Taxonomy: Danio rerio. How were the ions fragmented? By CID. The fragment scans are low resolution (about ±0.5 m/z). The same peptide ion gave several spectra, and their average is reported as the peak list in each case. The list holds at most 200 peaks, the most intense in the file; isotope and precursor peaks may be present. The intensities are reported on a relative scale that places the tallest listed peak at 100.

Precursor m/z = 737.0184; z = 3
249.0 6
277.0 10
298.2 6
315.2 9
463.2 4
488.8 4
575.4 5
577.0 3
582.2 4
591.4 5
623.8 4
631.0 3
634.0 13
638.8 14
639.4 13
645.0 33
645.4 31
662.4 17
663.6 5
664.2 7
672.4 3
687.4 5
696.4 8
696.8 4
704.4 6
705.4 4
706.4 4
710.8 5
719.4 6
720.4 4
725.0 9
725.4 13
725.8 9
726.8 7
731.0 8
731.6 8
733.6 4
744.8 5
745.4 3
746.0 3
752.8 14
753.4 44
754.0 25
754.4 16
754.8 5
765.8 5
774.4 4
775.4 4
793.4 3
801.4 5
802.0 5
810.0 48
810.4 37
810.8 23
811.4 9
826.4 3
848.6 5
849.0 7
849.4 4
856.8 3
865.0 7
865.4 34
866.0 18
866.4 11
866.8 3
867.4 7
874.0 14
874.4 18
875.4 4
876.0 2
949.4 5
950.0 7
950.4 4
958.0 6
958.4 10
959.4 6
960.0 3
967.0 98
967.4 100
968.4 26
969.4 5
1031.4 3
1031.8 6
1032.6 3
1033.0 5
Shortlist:
1) FEWQINDNADKDASSLVEK, confident
PTMs: none; Monoisotopic mass: 2208.0335 Da; Share of listed intensity explained: 32%; Bond coverage: 9 of 18; Order not shown by the fragments: F1-E2, N8-D10, K11-A13, S15-K19
Labelled peaks: 277.0 b2, 463.2 b3, 488.8 y9++, 575.4 y5, 591.4 b4, 638.8 y12++, 645.0 y17+++, 662.4 y6, 663.6 y6 13C, 696.4 y13++, 704.4 b5, 753.4 y14++, 810.0 y15++, 874.4 y16++, 967.0 y17++